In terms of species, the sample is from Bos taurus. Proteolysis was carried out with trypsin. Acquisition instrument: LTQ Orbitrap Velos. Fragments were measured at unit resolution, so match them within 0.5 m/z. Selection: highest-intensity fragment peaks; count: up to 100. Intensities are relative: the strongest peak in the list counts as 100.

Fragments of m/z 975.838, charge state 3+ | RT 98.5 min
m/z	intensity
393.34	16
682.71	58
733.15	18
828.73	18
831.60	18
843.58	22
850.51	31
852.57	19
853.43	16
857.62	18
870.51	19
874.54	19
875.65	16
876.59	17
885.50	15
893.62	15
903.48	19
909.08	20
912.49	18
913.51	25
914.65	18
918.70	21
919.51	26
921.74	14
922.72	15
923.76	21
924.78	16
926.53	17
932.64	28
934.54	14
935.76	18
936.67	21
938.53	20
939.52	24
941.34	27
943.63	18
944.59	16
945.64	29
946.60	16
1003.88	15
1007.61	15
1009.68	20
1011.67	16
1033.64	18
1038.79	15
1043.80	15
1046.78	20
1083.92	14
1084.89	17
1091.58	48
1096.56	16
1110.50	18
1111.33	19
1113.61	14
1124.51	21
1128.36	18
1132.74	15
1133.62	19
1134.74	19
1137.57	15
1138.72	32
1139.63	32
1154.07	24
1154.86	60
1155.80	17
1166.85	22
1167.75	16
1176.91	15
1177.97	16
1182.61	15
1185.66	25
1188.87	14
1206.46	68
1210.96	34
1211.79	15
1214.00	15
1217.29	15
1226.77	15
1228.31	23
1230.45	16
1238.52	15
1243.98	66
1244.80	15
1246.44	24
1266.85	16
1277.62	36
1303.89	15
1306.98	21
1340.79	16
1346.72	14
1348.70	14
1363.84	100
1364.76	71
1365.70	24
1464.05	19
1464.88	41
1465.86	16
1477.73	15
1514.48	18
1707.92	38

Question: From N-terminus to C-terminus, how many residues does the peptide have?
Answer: Residues: 25.

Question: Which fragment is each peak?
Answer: 852.57: y7 | 1038.79: y8 +W | 1266.85: y10 +DL | 1363.84: y11 +P | 682.71: y11++ | 1464.88: y12 +T | 733.15: y12++ | 1046.78: y17++ | 1210.96: y20++ +ISK | 1246.44: y21++ +A | 1303.89: y22++ +D | 1185.66: b11 | 1348.70: b12 +Y | 935.76: b9 or b17-H2O++ | 1364.76: y11 iso1 | 1465.86: y12 iso1

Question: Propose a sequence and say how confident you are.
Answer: ATFDAISKTYSYLTPDLWKETVFTK
Estimated confidence: 99%

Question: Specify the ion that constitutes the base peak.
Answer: At m/z 1363.84: y11, corresponding to the last 11 residues (PDLWKETVFTK), charge 1+.

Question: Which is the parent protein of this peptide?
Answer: Small ribosomal subunit protein uS5 (RPS2, O18789), residues 239 to 263.

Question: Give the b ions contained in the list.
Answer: b11 and b12.

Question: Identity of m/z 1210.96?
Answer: m/z 1210.96 represents y20++, namely the last 20 residues (ISKTYSYLTPDLWKETVFTK), charge 2+.